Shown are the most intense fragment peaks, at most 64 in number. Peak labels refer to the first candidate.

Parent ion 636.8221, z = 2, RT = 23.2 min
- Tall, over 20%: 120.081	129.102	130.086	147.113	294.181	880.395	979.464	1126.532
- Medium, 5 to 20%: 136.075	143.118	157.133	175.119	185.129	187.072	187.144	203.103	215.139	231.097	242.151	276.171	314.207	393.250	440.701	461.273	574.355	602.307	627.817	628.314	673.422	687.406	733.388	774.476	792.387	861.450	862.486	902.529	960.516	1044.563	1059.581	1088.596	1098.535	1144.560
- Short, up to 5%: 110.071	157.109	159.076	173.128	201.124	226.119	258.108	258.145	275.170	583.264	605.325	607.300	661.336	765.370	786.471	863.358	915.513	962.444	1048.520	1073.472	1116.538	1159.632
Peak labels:
120.081  imm(F)
129.102  y1-18
130.086  y1-17
136.075  imm(Y)
147.113  y1
276.171  y2-18
294.181  y2
393.250  y3
440.701  b8^2+
602.307  b6
627.817  precursor-18^2+
628.314  precursor-17^2+
765.370  b7
880.395  b8
979.464  b9
1098.535  y10-18
1116.538  y10
1126.532  b10
Suggested sequence: RPGYGAYDVFK
Match probability: 0.99
PTMs: none; Calculated mass: 1271.6299 Da; Precursor error: -0.2 ppm; Explained intensity: 62%; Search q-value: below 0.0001; Measured neutral mass: 1271.630 Da; Order not fixed by the main ion series: P2-A6
Further peaks fit a co-eluting peptide: LAGEQTVLSVQK/2 at m/z 636.86, with b2 185.129, b3 242.151, y2 275.170, y4 461.273, y5 574.355, y6 673.422, y7 774.476, y8 902.529, y10 1088.596, y11 1159.632

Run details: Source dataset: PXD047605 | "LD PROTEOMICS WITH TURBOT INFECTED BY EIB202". The analysed material came from Scophthalmus maximus. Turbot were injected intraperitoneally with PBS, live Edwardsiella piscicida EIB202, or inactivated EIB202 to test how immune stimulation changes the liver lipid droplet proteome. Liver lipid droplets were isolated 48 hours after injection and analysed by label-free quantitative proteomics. Recorded for this sample: material: liver lipid droplets; time: 48 hours post-injection; treatment: PBS injection (control). Cleavage enzyme: trypsin. Mass spectrometer Q Exactive HF, fragmentation HCD.